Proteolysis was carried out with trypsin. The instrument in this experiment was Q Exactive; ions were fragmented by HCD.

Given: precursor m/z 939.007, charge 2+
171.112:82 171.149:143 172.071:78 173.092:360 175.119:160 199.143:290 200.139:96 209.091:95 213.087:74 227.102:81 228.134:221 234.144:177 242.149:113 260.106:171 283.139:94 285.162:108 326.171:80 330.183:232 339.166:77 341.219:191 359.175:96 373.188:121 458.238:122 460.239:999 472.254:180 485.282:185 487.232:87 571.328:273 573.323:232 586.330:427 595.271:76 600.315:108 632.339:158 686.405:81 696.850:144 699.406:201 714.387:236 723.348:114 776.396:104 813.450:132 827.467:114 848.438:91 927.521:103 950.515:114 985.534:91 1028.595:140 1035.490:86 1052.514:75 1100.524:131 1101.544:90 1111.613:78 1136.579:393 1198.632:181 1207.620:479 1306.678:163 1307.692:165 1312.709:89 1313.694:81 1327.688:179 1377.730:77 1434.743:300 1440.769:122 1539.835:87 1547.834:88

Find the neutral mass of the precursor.
With 1.00728 as the proton mass, (m/z − 1.00728) × 2 = 1875.999 Da.

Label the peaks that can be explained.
[(234.144, "y_2"), (460.239, "y_4"), (573.323, "y_5"), (686.405, "y_6"), (950.515, "y_8"), (1136.579, "y_10"), (1207.620, "y_11"), (1306.678, "y_12"), (1377.730, "y_13"), (1434.743, "y_14"), (1547.834, "y_15"), (199.143, "b_2"), (330.183, "b_3"), (571.328, "b_6"), (171.149, "a_2"), (228.134, "int GAV"), (242.149, "int LGA"), (341.219, "int LGAV"), (373.188, "int MLGA"), (1307.692, "y_12 M+1")]

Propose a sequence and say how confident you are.
VVMLGAVAGEYTLLPESK
How sure: 99%